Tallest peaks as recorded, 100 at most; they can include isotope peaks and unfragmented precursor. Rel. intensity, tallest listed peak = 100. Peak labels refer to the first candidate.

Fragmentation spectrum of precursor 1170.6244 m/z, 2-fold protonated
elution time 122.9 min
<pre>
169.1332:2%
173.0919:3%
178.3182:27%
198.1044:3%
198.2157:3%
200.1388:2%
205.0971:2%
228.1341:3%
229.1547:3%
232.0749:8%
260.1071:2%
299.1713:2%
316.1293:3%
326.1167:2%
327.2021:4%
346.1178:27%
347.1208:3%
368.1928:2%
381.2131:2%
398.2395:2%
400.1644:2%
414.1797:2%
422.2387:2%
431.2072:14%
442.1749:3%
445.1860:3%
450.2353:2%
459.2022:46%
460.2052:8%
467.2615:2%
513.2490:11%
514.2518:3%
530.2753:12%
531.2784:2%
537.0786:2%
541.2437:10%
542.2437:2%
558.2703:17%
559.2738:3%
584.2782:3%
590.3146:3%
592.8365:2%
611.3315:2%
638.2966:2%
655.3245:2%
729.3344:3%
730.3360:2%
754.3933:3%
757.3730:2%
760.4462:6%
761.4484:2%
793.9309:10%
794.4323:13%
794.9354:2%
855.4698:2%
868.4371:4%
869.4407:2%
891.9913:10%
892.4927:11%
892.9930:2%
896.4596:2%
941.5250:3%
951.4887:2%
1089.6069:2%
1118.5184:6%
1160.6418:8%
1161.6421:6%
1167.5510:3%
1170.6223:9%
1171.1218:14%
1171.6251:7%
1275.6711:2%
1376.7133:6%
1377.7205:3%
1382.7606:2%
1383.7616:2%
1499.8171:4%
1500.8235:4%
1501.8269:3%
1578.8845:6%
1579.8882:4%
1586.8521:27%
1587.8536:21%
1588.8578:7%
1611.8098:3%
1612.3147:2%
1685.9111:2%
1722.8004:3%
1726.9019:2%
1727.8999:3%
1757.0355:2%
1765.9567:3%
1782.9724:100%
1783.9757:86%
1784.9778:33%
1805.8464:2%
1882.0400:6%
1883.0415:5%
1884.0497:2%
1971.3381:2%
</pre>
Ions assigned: 205.0971: y_1; 760.4462: y_6; 1089.6069: y_9; 1160.6418: y_10; 1275.6711: y_11; 1376.7133: y_12; 1586.8521: y_14; 793.9309: y_14 2+; 1685.9111: y_15; 1782.9724: y_16; 891.9913: y_16 2+; 1882.0400: y_17; 941.5250: y_17 2+; 232.0749: b_2; 346.1178: b_3; 459.2022: b_4; 558.2703: b_5; 655.3245: b_6; 754.3933: b_7; 1765.9567: y_16-NH3; 442.1749: b_4-NH3; 541.2437: b_5-NH3; 638.2966: b_6-NH3; 431.2072: a_4; 530.2753: a_5; 1170.6223: parent 2+; 173.0919: internal-AT; 200.1388: internal-NL-CO; 228.1341: internal-NL; 299.1713: internal-ANL; 327.2021: internal-NLV; 398.2395: internal-ANLV; 347.1208: b_3 isotope; 460.2052: b_4 isotope; 531.2784: a_5 isotope; 542.2437: b_5-NH3 isotope; 559.2738: b_5 isotope; 761.4484: y_6 isotope; 794.4323: y_14 2+ isotope; 794.9354: y_14 2+ 2nd isotope; 892.4927: y_16 2+ isotope; 892.9930: y_16 2+ 2nd isotope; 1161.6421: y_10 isotope; 1171.1218: parent 2+ isotope; 1171.6251: parent 2+ 2nd isotope; 1377.7205: y_12 isotope; 1587.8536: y_14 isotope; 1588.8578: y_14 2nd isotope; 1783.9757: y_16 isotope; 1784.9778: y_16 2nd isotope; 1883.0415: y_17 isotope; 1884.0497: y_17 2nd isotope
First choice: C[Carbamidomethyl]ANLVPVPITN[Deamidated]ATLDRITGKW (high, 99%)
Modified residues: carbamidomethylation on C1 and deamidation on N11; Calculated mass: 2339.2308 Da; Explained intensity: 79%; Bonds covered: 12 of 20; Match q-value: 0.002; Stretches of unproven order: C1-A2, P8-I9, T13-D15, R16-K20

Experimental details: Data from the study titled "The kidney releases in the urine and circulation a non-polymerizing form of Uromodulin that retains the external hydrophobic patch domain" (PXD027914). organism=Homo sapiens. Sample details: method: Orbitrap Fusion Lumos, chymotrypsin digest, EThcD. Protein cleavage by chymotrypsin. MS2 fragmentation method: HCD.